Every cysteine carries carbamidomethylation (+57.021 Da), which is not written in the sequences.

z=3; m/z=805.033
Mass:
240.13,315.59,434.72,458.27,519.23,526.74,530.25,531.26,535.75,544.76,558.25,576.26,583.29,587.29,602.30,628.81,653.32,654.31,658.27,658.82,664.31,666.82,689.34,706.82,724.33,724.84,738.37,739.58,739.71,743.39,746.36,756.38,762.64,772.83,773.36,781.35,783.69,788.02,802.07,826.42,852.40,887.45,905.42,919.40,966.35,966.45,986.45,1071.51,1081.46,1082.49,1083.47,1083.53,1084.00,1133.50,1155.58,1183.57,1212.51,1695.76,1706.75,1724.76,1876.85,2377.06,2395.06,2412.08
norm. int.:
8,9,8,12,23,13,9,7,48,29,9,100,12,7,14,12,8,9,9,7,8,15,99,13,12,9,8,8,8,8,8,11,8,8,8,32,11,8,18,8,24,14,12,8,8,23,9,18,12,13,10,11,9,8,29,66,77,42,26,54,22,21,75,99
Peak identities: 519.23 is y5, 576.26 is y6, 689.34 is y7, 852.40 is y8, 966.45 is y9, 1081.46 is y10, 1212.51 is y11, 706.82 is y13++, 773.36 is b7, 544.76 is b10++, 666.82 is b12++, 724.33 is b13++, 781.35 is b14++, 1724.76 is b15, 558.25 is y6-H2O, 654.31 is b6-H2O, 434.72 is b8-H2O++, 535.75 is b10-H2O++, 1183.57 is b11-H2O, 772.83 is b14-NH3++, 1706.75 is b15-H2O, 1876.85 is b17-H2O
Peptide matches:
1) ELKEDGTIDSIMDNYIGEDAGK: 90%
Modified residues: none
Chemical formula: C101H161N25O41S
Calculated mass: 2412.1003 Da
Share of listed intensity explained: 53%
Bonds covered: 10 of 21
Residues the ladder does not order: E1-T7, I8-D9, E18-K22

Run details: The protease here was trypsin.